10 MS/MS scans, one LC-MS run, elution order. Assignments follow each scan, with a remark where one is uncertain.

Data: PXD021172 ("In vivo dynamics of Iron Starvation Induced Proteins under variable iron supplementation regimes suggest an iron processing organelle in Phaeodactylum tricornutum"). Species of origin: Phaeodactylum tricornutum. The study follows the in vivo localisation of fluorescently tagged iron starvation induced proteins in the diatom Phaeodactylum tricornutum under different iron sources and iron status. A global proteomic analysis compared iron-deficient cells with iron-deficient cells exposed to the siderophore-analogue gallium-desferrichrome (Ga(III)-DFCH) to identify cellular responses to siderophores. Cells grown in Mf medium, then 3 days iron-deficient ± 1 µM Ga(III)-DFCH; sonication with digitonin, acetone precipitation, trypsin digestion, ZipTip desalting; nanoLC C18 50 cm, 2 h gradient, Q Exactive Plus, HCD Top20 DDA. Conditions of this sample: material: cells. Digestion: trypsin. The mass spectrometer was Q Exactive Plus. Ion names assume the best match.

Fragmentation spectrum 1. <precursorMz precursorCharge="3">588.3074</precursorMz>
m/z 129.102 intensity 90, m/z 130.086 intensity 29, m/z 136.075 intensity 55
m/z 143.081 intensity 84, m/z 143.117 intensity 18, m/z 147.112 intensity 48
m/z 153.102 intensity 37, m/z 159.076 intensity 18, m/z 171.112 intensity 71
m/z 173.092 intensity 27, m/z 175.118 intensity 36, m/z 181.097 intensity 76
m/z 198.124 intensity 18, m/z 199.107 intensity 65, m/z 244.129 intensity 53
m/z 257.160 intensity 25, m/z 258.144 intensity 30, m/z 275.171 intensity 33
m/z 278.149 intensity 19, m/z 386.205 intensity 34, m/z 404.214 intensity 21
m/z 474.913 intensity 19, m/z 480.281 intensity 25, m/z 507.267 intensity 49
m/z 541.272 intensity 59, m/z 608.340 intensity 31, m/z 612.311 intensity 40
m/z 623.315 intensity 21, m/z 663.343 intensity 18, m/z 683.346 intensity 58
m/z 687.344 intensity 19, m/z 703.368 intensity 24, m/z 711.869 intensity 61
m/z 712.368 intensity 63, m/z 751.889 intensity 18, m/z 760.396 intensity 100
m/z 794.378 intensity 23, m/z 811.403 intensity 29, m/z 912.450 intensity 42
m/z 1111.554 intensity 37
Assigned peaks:
y1: 147.11
y2: 275.17
y3: 404.21
y4: 541.27
y5: 612.31
y6: 683.35
y7: 811.40
y8: 912.45
y10: 1111.55
y12^2: 663.34
y13^2: 711.87
y14^2: 760.40
y14^3: 507.27
b2: 143.08
b3: 244.13
y1-H2O: 129.10
y1-NH3: 130.09
y2-H2O: 257.16
y2-NH3: 258.14
y3-H2O: 386.21
y7-NH3: 794.38
y14-NH3^2: 751.89
int. TP-CO: 171.11
int. AT: 173.09
int. TP-H2O: 181.10
int. TP: 199.11
int. PPTLA: 480.28
int. PPTLAQ: 608.34
y13^2 13C: 712.37
Candidate: AATPPTLAQTQAAHEQK - confident, 99%
Formula: C75H123N23O26
Theoretical neutral mass: 1761.9010 Da
Measured neutral mass: 1761.900 Da
Residues the ladder does not order: T6-L7, A8-Q9

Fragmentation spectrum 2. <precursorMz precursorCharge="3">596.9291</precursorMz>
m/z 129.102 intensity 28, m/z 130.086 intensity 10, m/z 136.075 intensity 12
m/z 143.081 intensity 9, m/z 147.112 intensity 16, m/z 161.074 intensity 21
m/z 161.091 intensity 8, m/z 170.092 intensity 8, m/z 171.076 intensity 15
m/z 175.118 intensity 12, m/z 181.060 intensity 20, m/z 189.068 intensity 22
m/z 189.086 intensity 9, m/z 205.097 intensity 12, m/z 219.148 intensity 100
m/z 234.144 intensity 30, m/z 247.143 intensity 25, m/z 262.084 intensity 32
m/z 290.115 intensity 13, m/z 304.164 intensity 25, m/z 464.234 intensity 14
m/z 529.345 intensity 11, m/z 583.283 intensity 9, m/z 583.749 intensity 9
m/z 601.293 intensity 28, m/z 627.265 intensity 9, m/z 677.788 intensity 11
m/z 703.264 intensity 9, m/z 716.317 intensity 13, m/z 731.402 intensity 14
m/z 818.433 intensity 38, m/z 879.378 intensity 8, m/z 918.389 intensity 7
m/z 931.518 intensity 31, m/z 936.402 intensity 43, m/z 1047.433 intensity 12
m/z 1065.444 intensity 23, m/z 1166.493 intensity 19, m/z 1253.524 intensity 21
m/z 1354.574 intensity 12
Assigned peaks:
y1: 147.11
y2: 234.14
y4: 464.23
y5: 601.29
y6: 716.32
y7: 879.38
y8: 936.40
y9: 1065.44
y10: 1166.49
y10^2: 583.75
y11: 1253.52
y11^2: 627.27
y12: 1354.57
y12^2: 677.79
b2: 247.14
b3: 304.16
y1-H2O: 129.10
y1-NH3: 130.09
y5-H2O: 583.28
y8-H2O: 918.39
y9-H2O: 1047.43
a2: 219.15
int. GM-CO: 161.07
int. TS-CO: 161.09
int. TS-H2O: 171.08
int. GM: 189.07
int. TS: 189.09
int. FG: 205.10
int. GMT: 290.12
Imm-Y: 136.08
Candidate: VFGMTSTEGYDHTESK - confident, 99%
Formula: C76H113N19O29S
Theoretical neutral mass: 1787.7672 Da
Measured neutral mass: 1787.765 Da
Residues the ladder does not order: V1-F2, T13-E14

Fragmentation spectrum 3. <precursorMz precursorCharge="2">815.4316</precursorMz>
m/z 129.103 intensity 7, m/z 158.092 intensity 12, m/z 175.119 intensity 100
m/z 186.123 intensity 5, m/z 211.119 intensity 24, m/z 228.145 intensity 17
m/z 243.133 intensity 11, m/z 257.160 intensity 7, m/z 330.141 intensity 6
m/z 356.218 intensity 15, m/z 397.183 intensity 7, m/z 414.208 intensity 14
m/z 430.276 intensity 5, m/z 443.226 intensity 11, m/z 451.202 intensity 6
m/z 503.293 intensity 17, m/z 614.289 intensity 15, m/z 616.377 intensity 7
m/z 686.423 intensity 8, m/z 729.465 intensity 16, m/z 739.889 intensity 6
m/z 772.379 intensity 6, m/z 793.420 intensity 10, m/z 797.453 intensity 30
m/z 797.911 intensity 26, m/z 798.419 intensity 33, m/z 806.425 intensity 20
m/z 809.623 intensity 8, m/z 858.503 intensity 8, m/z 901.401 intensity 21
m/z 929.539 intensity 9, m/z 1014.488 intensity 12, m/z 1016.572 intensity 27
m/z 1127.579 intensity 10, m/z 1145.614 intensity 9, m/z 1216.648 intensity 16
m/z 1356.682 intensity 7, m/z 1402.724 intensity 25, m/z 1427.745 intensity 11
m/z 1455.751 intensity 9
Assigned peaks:
y1: 175.12
y5: 503.29
y6: 616.38
y7: 729.47
y8: 858.50
y9: 929.54
y10: 1016.57
y11: 1145.61
y12: 1216.65
y14: 1402.72
b2: 228.15
b4: 414.21
b6: 614.29
b9: 901.40
b9^2: 451.20
b10: 1014.49
b11: 1127.58
b14: 1356.68
b15: 1455.75
y1-NH3: 158.09
y2-NH3: 257.16
b2-NH3: 211.12
b4-NH3: 397.18
a15: 1427.75
parent-H2O^2: 806.43
int. EL: 243.13
int. ELI: 356.22
Candidate: ARGEAESAELIGTAVR - confident, 99%
Formula: C67H116N22O25
Theoretical neutral mass: 1628.8482 Da
Measured neutral mass: 1628.849 Da
Residues the ladder does not order: A1-R2, G3-E4, G12-A14

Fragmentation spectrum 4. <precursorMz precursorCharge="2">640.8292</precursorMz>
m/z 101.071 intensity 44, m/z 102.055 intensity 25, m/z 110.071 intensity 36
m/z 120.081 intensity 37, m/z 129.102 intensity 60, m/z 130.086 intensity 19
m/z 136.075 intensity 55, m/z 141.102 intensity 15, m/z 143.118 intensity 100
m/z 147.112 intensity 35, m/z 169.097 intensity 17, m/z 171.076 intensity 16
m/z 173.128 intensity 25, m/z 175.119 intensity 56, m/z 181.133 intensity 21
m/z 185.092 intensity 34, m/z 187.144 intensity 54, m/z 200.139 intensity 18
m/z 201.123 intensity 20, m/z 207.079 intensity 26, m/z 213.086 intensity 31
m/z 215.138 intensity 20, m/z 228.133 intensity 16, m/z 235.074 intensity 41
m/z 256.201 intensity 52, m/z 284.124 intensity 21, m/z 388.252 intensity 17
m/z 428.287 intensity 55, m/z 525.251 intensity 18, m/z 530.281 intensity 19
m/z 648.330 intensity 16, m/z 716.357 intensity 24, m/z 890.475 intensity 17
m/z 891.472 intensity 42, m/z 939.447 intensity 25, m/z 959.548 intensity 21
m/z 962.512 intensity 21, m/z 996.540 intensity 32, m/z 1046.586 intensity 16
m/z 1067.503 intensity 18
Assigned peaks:
y1: 147.11
y4: 388.25
y10: 959.55
y11: 1046.59
b2: 235.07
y1-H2O: 129.10
y1-NH3: 130.09
b2-CH4SO: 171.08
a2: 207.08
Candidate: M(ox)SSSGSLNLAGIK - probable, 90%
Formula: C52H93N15O20S
Theoretical neutral mass: 1279.6442 Da
Measured neutral mass: 1279.644 Da
Residues the ladder does not order: M1-S2, S4-L9, A10-I12

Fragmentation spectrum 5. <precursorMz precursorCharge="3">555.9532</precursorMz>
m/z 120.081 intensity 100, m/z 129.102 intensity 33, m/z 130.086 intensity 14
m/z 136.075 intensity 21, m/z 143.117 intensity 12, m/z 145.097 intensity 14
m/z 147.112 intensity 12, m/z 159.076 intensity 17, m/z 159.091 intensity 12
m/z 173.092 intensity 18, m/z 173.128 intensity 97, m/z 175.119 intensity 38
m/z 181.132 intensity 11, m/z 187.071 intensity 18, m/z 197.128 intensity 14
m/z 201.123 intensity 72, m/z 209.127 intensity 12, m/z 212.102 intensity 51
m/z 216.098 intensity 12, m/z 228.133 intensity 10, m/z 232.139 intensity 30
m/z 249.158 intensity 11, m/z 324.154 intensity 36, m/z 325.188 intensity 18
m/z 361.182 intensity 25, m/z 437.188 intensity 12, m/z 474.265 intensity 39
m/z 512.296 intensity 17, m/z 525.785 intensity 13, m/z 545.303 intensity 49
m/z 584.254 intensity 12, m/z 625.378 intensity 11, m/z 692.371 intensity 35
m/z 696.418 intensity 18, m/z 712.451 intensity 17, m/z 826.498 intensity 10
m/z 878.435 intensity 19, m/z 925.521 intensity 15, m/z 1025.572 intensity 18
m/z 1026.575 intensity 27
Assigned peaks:
y1: 175.12
y2: 232.14
y3: 361.18
y4: 474.27
y5: 545.30
y6: 692.37
y8: 878.44
int. SAG: 216.10
Imm-F: 120.08
Candidate: TTNSLLSAGEFALEGR - probable, 90%
Formula: C71H116N20O26
Theoretical neutral mass: 1664.8370 Da
Measured neutral mass: 1664.838 Da
Residues the ladder does not order: T1-A8, G9-E10
Probable co-eluting peptide: TVIPNITEVALSLHR (3+), giving b2 201.12, y4 512.30, y5 625.38, y6 696.42, y9 1025.57

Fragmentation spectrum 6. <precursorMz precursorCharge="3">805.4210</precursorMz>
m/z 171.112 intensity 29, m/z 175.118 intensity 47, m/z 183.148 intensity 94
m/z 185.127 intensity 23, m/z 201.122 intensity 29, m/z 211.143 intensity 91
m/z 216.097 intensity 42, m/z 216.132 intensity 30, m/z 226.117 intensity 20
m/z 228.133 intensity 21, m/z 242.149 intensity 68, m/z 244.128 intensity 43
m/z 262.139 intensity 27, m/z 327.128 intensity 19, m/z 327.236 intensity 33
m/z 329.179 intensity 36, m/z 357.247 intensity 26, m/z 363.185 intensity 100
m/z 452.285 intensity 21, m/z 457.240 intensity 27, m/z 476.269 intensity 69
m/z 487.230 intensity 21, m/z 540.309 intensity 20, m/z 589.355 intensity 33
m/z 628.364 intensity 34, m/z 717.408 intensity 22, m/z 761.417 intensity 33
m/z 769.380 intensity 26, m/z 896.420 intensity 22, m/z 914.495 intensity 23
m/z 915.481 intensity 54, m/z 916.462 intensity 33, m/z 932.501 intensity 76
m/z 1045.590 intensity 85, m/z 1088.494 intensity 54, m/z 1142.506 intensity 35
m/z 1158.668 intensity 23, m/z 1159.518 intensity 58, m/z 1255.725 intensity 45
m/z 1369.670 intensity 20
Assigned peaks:
y2: 262.14
y3: 363.19
y4: 476.27
y5: 589.36
y6: 717.41
y8: 932.50
y9: 1045.59
y10: 1158.67
y11: 1255.73
y11^2: 628.36
b2: 185.13
b3: 242.15
b6: 540.31
b8: 769.38
b11: 1088.49
b14: 1369.67
y2-H2O: 244.13
y8-H2O: 914.50
y8-NH3: 915.48
b12-NH3: 1142.51
int. GI: 171.11
int. PL-CO: 183.15
int. PL: 211.14
int. QS: 216.10
int. GIG: 228.13
int. IQS: 329.18
int. PLIQ: 452.29
int. IQSQ: 457.24
Candidate: LAGIGQDNFGDAPLIQSQIITDK - confident, 99%
Formula: C106H172N28O36
Theoretical neutral mass: 2413.2489 Da
Measured neutral mass: 2413.241 Da
Residues the ladder does not order: L1-A2, I4-Q6, D7-N8, F9-D11, Q16-S17, D22-K23

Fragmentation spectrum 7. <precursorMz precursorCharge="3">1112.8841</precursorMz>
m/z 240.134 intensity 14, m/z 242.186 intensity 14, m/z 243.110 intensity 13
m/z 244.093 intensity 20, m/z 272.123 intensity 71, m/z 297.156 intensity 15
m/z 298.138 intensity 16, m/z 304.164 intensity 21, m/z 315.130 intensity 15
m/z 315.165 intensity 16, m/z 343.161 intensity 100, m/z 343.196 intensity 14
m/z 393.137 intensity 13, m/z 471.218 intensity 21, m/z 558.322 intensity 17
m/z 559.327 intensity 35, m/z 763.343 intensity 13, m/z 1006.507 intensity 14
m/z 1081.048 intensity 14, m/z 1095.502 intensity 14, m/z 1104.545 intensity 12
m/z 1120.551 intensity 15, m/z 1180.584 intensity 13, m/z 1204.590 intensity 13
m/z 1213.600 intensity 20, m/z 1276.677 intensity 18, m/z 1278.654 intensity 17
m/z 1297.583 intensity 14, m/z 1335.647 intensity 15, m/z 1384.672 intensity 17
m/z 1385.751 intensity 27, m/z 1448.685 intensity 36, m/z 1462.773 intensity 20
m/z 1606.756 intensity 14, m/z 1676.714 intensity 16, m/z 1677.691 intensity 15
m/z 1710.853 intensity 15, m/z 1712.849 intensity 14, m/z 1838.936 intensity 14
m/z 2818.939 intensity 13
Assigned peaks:
y12: 1276.68
y14: 1462.77
y16: 1710.85
y18: 1838.94
b3: 272.12
b4: 343.16
b14: 1384.67
y23-NH3^2: 1204.59
a4: 315.17
int. NGA: 243.11
int. AQD: 315.13
Candidate: GDVAVGAQDVWTQGNGAFTGETSANMLKDLGVK - possible, 60%
Measured neutral mass: 3335.630 Da

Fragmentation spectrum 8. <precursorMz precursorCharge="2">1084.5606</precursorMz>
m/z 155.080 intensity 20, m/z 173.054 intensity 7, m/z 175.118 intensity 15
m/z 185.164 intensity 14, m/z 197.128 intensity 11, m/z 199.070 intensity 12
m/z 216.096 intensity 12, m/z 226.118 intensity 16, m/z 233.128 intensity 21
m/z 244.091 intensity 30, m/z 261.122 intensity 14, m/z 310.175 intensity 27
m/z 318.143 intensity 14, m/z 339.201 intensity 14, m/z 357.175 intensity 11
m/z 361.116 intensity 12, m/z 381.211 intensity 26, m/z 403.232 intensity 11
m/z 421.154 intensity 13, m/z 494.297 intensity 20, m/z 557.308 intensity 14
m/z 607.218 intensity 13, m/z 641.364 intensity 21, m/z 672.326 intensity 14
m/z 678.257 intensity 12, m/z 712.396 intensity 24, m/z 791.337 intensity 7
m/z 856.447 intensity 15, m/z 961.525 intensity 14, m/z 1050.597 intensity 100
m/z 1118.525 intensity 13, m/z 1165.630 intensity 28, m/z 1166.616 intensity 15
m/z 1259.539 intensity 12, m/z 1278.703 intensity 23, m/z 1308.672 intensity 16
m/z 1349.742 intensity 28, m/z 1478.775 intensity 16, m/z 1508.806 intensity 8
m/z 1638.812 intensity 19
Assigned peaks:
y2: 310.18
y3: 381.21
y4: 494.30
y5: 641.36
y6: 712.40
y9: 1050.60
y10: 1165.63
y11: 1278.70
y12: 1349.74
y13: 1478.78
y14: 1638.81
b10: 1118.53
a2: 185.16
int. GP: 155.08
int. PQ: 226.12
int. PY-CO: 233.13
int. PY: 261.12
int. GPY: 318.14
int. PQL: 339.20
int. C(cam)EA: 361.12
int. AFIA: 403.23
int. PYC(cam): 421.15
int. PQLAF: 557.31
Candidate: VLGPYC(cam)EALDPQLAFIAYK - confident, 99%
Formula: C102H154N22O28S
Theoretical neutral mass: 2167.1024 Da
Measured neutral mass: 2167.107 Da
Residues the ladder does not order: V1-Y5, P11-L13, Y18-K19

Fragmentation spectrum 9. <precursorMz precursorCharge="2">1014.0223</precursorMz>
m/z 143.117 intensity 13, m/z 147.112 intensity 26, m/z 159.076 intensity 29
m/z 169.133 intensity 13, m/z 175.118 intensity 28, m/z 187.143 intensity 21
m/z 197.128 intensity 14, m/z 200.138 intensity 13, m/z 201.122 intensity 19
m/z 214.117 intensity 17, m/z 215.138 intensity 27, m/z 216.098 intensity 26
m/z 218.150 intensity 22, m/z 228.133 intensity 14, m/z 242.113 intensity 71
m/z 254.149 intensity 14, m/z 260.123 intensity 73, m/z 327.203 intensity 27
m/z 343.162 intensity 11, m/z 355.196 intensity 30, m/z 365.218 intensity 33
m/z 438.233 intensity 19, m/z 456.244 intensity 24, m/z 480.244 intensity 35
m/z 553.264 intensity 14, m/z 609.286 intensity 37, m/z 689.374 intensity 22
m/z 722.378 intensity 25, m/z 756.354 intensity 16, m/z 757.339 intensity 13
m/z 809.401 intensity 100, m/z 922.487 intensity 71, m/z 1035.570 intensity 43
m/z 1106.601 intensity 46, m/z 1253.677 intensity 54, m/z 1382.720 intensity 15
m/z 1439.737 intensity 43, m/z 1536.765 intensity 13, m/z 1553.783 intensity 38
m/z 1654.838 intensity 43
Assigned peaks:
y1: 147.11
y2: 218.15
y3: 365.22
y4: 480.24
y5: 609.29
y6: 722.38
y7: 809.40
y8: 922.49
y9: 1035.57
y10: 1106.60
y11: 1253.68
y12: 1382.72
y13: 1439.74
y14: 1553.78
y15: 1654.84
b2: 159.08
b3: 260.12
y2-H2O: 200.14
y2-NH3: 201.12
y14-NH3: 1536.77
b3-H2O: 242.11
b4-H2O: 355.20
b5-H2O: 456.24
b8-H2O: 756.35
b8-NH3: 757.34
int. TL-CO: 187.14
int. TL-H2O: 197.13
int. TL: 215.14
int. TN: 216.10
Candidate: TGTLTNGEFALLSLEDFAK - confident, 99%
Formula: C91H143N21O31
Theoretical neutral mass: 2026.0259 Da
Measured neutral mass: 2026.030 Da
Residues the ladder does not order: T1-G2

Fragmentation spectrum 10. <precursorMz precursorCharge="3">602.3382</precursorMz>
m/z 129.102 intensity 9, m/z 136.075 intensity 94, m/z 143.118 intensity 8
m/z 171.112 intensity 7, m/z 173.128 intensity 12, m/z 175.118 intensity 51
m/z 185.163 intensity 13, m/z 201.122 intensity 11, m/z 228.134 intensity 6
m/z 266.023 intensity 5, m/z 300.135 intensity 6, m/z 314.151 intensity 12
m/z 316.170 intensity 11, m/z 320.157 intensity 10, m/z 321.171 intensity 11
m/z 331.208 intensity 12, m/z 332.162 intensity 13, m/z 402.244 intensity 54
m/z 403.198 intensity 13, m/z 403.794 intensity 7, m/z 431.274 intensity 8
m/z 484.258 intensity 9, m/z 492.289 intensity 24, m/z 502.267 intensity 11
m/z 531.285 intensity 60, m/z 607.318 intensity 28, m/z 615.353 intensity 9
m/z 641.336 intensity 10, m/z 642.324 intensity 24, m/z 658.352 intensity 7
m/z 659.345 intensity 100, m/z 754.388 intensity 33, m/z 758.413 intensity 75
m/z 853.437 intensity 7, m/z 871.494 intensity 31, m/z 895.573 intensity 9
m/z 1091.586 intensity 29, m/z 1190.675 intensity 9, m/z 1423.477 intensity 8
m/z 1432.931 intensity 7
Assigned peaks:
y1: 175.12
y3: 331.21
y4: 402.24
y5: 531.29
y6: 659.35
y7: 758.41
y8: 871.49
y10: 1091.59
b2: 201.12
b3: 332.16
b6: 615.35
y6-H2O: 641.34
y6-NH3: 642.32
y6-H2O^2: 321.17
b3-H2O: 314.15
a2: 173.13
int. AV-CO: 143.12
int. AV: 171.11
int. VQ: 228.13
int. MLA: 316.17
int. VGY: 320.16
int. SMLA: 403.20
Imm-Y: 136.08
Candidate: ISMLAVVGYLVQEAGVR - confident, 99%
Formula: C81H137N21O23S
Theoretical neutral mass: 1803.9917 Da
Measured neutral mass: 1803.993 Da
Residues the ladder does not order: I1-S2, L4-V6, G8-Y9, G15-V16